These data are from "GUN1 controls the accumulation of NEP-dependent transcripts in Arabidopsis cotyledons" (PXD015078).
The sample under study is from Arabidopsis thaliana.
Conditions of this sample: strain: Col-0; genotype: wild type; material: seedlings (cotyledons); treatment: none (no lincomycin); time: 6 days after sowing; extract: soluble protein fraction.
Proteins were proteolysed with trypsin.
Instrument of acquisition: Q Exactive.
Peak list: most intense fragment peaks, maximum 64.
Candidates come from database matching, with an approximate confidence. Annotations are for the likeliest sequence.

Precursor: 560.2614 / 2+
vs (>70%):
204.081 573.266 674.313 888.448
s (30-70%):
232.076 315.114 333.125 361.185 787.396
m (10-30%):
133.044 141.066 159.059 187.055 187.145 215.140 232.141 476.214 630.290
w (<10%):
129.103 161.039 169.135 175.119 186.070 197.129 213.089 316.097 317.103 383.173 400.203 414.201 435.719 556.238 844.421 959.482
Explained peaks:
y1 175.119
y2 232.141
y3 361.185
y4 476.214
y5 573.266
y6 674.313
y7 787.396
y8 888.448
y9 959.482
b2 232.076
b3 333.125
y5-NH3 556.238
y8-H2O^2 435.719
b3-H2O 315.114
a1 133.044
a2 204.081
internal TI-CO 187.145
internal TI-H2O 197.129
internal PD 213.089
internal TI 215.140
Best match: C(+57.02)ATITPDEGR
Confidence: very high
Modifications: carbamidomethylation on C1; Theoretical neutral mass: 1118.5026 Da; Error: +5.0 ppm; Intensity explained: 87%; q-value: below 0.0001; Residues whose order the peaks leave open: none